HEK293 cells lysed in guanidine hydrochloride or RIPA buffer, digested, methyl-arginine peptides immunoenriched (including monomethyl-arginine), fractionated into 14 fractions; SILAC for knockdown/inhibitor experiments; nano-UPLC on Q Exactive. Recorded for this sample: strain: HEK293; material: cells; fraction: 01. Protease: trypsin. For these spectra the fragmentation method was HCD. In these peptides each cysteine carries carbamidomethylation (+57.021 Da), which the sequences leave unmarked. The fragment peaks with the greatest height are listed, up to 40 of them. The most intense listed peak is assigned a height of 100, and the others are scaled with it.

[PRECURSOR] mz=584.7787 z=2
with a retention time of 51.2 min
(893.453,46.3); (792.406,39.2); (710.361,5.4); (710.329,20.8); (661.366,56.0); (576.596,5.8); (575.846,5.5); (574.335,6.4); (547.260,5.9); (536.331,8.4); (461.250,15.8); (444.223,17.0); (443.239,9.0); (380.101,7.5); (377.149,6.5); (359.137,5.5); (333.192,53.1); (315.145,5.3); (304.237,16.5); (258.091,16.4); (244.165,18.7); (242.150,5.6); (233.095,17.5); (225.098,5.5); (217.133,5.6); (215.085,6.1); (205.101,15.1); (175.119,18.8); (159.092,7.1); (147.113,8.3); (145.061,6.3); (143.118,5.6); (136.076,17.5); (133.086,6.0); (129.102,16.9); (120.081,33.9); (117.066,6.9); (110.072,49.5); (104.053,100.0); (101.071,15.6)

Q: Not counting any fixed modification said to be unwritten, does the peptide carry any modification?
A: Nope.

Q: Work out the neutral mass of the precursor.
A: Result 1167.543 Da; calc: (m/z − 1.00728) × 2.

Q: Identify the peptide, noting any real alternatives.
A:
- GSMTMSIQWK | 99%

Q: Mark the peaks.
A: 101.071 = imm. Q; 104.053 = imm. M; 117.066 = a2; 129.102 = y1-H2O; 145.061 = b2; 147.113 = y1; 159.092 = imm. W; 205.101 = internal MT-CO; 215.085 = internal MT-H2O; 233.095 = internal MT; 242.150 = internal IQ; 258.091 = b3-H2O; 315.145 = internal QW; 333.192 = y2; 359.137 = b4-H2O; 377.149 = b4; 443.239 = y3-H2O; 444.223 = y3-NH3; 461.250 = y3; 547.260 = y9-H2O 2+; 574.335 = y4; 661.366 = y5; 792.406 = y6; 893.453 = y7

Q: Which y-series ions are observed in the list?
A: y1, y2, y3, y4, y5, y6 and y7.